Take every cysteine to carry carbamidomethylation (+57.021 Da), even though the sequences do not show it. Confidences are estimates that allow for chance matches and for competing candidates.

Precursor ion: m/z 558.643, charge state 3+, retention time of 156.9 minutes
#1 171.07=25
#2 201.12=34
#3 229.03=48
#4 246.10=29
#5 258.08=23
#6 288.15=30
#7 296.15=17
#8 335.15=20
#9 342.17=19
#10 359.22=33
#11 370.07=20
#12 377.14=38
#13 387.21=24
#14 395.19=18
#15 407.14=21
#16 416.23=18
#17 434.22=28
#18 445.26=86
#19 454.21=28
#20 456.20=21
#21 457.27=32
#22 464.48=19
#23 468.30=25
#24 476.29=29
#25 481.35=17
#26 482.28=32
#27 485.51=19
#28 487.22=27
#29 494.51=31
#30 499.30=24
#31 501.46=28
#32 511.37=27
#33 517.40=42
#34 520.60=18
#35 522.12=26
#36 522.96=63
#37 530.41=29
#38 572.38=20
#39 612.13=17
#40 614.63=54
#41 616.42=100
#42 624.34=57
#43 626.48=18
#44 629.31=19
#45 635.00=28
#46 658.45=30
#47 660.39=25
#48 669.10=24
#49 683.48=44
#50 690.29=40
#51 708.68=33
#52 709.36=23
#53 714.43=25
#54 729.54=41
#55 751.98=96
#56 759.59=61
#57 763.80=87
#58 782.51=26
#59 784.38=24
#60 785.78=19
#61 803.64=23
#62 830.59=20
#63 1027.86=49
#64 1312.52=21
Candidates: {"GVTTSAIGALLHASGYR": "99%"}
Modified residues: none
Theoretical neutral mass: 1672.8897 Da
Measured neutral mass: 1672.907 Da
Order taken from the database: G1-V2, A9-L10, H12-A13, Y16-R17
Fragment matches: 258.08 [b3], 359.22 [b4], 377.14 [y3-H2O], 395.19 [y3], 482.28 [y4], 485.51 [y9-H2O 2+], 494.51 [y9 2+], 499.30 [b6-H2O], 517.40 [b6], 522.96 [y10 2+], 614.63 [y12 2+], 658.45 [y13 2+], 669.10 [b15 2+], 690.29 [y6], 708.68 [y14 2+], 759.59 [y15 2+], 803.64 [y7]

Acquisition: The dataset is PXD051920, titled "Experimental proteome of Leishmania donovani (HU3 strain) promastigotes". Organism: Leishmania donovani. Proteins were digested with trypsin. Acquired on LTQ Orbitrap Velos. Fragment tolerance: 0.5 m/z.